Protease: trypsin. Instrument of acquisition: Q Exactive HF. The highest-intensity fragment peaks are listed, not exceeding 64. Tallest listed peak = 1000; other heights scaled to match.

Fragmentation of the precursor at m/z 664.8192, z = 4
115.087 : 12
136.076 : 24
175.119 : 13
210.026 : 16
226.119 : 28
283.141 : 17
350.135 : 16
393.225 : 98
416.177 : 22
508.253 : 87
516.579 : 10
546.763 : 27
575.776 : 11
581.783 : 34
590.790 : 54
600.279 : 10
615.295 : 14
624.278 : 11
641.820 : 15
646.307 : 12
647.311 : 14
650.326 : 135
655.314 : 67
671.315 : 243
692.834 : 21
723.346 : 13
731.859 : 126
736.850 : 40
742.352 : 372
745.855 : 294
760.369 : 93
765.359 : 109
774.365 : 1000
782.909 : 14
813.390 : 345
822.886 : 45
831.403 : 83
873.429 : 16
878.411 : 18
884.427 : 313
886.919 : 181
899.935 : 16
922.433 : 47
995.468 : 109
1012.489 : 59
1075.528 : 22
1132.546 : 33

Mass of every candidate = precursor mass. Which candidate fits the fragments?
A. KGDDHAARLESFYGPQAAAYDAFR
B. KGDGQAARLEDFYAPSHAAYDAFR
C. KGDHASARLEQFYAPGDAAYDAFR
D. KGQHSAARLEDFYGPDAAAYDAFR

The answer is KGDDHAARLESFYGPQAAAYDAFR, option A. For the b and y ions, the match counts are 18 for A, 8 for B, 9 for C and 10 for D.

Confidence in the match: almost certain
Marked peaks:
b14^2: 774.365
y6: 742.352
y7: 813.390
y8: 884.427
b13^2: 745.855
y5: 671.315
b16^2: 886.919
b14-H2O^2: 765.359
y9-NH3: 995.468
y3: 393.225
y4: 508.253
b12-H2O^2: 655.314
y9: 1012.489
b11^2: 590.790
b17^2: 922.433
b15^2: 822.886
b13-H2O^2: 736.850
b11-H2O^2: 581.783
int PQ: 226.119
y10-NH3^2: 546.763
immonium Y: 136.076
b4: 416.177
b10-H2O: 1075.528
b16-NH3^2: 878.411
b3-H2O: 283.141
int AYD: 350.135
b17^3: 615.295
y1: 175.119
b6: 624.278
b14^3: 516.579